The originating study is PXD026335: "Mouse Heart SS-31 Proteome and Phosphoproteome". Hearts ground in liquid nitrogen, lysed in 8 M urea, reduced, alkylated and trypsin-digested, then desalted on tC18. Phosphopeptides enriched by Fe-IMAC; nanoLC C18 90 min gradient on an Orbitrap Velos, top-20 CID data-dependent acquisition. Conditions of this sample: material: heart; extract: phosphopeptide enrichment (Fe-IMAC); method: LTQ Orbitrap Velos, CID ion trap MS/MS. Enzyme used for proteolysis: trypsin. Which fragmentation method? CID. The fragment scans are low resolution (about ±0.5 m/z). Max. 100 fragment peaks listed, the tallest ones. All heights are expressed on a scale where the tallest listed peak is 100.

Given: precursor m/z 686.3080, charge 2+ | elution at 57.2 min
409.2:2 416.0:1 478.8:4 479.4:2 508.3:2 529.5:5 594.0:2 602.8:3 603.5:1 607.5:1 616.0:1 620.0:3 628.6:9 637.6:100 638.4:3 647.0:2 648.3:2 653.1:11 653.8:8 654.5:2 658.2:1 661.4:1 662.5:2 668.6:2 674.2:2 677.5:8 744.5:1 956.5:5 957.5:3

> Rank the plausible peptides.
S(ph)FTPDHVVYAR
Match confidence: good
Not ruled out: none

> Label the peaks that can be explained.
ion	m/z
y4	508.3
y8	956.5
y8^2+	478.8
y9^2+	529.5
y10^2+	602.8
b5	628.6
parent-98^2+	637.6
parent-18^2+	677.5
y8 M+1	957.5

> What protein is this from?
Caveolae-associated protein 1 (Cavin1, O54724), residues 302 to 312.